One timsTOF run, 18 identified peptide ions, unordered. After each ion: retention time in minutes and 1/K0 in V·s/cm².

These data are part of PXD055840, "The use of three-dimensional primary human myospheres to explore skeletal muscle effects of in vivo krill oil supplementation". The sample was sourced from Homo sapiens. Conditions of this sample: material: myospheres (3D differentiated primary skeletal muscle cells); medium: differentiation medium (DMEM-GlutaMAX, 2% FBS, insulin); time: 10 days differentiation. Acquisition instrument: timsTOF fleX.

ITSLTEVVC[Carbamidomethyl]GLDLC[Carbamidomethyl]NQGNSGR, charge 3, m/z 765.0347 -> 1/K0 0.954, RT 36.2 min
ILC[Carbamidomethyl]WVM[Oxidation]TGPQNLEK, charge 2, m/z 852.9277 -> 1/K0 1.032, RT 30.4 min
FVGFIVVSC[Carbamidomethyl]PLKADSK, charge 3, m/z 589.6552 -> 1/K0 0.861, RT 32.4 min
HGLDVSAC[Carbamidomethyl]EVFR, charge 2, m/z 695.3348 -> 1/K0 0.961, RT 23.9 min
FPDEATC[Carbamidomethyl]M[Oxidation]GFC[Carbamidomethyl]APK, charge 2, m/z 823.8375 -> 1/K0 1.026, RT 22.7 min
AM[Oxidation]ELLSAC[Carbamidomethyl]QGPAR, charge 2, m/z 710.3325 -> 1/K0 0.953, RT 17.6 min
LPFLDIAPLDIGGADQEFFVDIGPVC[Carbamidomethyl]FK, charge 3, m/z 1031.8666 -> 1/K0 1.172, RT 42.1 min
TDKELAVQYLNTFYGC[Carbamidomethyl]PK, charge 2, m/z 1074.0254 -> 1/K0 1.176, RT 32.5 min
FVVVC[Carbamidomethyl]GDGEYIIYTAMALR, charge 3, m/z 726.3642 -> 1/K0 0.952, RT 42.0 min
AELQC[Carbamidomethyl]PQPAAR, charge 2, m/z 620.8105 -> 1/K0 0.862, RT 11.4 min
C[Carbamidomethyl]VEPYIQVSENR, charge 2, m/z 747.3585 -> 1/K0 0.961, RT 21.9 min
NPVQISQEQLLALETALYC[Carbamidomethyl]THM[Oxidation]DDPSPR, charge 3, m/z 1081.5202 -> 1/K0 1.216, RT 39.8 min
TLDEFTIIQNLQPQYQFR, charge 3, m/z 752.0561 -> 1/K0 0.870, RT 40.4 min
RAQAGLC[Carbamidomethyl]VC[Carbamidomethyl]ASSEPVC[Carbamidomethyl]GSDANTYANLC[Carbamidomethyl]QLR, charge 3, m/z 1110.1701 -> 1/K0 1.058, RT 27.3 min
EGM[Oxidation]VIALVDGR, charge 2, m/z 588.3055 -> 1/K0 0.859, RT 25.2 min
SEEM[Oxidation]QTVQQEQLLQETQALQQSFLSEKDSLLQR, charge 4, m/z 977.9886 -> 1/K0 1.090, RT 40.7 min
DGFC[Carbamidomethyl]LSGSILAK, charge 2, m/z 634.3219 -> 1/K0 0.909, RT 32.9 min
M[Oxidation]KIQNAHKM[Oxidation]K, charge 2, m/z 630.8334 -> 1/K0 0.902, RT 20.8 min